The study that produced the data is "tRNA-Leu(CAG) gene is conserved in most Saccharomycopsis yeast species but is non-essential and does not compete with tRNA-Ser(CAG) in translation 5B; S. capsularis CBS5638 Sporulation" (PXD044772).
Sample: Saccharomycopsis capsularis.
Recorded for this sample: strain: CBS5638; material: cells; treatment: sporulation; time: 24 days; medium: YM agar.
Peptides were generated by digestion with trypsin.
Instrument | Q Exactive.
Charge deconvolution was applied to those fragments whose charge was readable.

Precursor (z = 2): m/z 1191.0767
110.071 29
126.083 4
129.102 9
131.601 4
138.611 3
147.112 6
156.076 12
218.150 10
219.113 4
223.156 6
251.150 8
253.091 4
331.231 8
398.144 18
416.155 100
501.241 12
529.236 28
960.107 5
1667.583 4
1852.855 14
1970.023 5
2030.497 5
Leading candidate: YDHLPENAFYMVGGIEDVLAK
ID confidence: 90%
Other contenders: none found
PTMs: none | Calculated mass: 2380.1409 Da | Precursor error: -0.9 ppm | Share of listed intensity explained: 81% | Backbone bonds with an ion: 5 of 20 | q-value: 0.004 | Measured neutral mass: 2380.139 Da
Peak labels:
110.071 29 Imm-H
126.083 4 ?
129.102 9 y1-H2O
131.601 4 ?
138.611 3 ?
147.112 6 y1
156.076 12 ?
218.150 10 y2
219.113 4 internal AF
223.156 6 internal HL-CO
251.150 8 internal HL
253.091 4 internal DH
331.231 8 y3
398.144 18 b3-H2O
416.155 100 b3
501.241 12 a4
529.236 28 b4
960.107 5 ?
1667.583 4 ?
1852.855 14 ?
1970.023 5 ?
2030.497 5 ?